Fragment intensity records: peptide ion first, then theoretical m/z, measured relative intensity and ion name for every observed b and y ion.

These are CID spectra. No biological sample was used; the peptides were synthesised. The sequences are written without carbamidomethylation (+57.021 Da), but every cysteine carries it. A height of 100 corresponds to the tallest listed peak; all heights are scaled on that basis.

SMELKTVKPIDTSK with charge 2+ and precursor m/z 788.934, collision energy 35
234.145 2 y2+
335.193 24 y3+
348.122 31 b3+
444.263 2 y8++
450.219 13 y4+
459.260 1 b8++
461.206 21 b4+
494.787 1 y9++
558.835 6 y10++
563.304 3 y5+
564.328 2 b10++
589.301 11 b5+
615.377 43 y11++
660.356 94 y6+
672.366 14 b12++
679.898 17 y12++
690.349 22 b6+
715.882 9 b13++
745.418 12 y13++
887.520 31 y8+
917.512 12 b8+
988.567 100 y9+
1116.662 30 y10+
1127.649 10 b10+
1229.746 5 y11+
1242.676 39 b11+
1343.724 6 b12+
1358.789 2 y12+
1430.756 3 b13+

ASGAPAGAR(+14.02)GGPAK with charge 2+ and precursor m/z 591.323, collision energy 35
216.098 4 b3+
287.135 8 b4+
315.203 2 y3+
372.224 2 y4+
384.188 5 b5+
429.246 4 y5+
448.259 100 y10++
455.225 3 b6+
483.778 12 y11++
512.246 30 b7+
518.270 2 b13++
555.804 11 y13++
583.283 2 b8+
599.362 3 y6+
670.399 3 y7+
727.421 13 y8+
753.400 3 b9+
798.458 5 y9+
810.422 1 b10+
867.443 5 b11+
895.511 70 y10+
1023.569 1 y12+
1035.533 8 b13+

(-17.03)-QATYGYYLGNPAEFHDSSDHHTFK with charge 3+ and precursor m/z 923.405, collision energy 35
447.187 5 b4+
479.723 1 y8++
504.209 24 b5+
605.765 1 y10++
667.272 26 b6+
669.347 7 y5+
679.300 3 y11++
743.821 3 y12++
784.374 1 y6+
827.866 28 y14++
830.336 22 b7+
848.376 2 b15++
884.887 17 y15++
905.889 13 b16++
913.398 41 y16++
943.420 5 b8+
958.438 2 y8+
969.940 56 y17++
1000.441 2 b9+
1051.472 100 y18++
1114.484 1 b10+
1133.003 22 y19++
1161.514 39 y20++
1311.552 1 b23++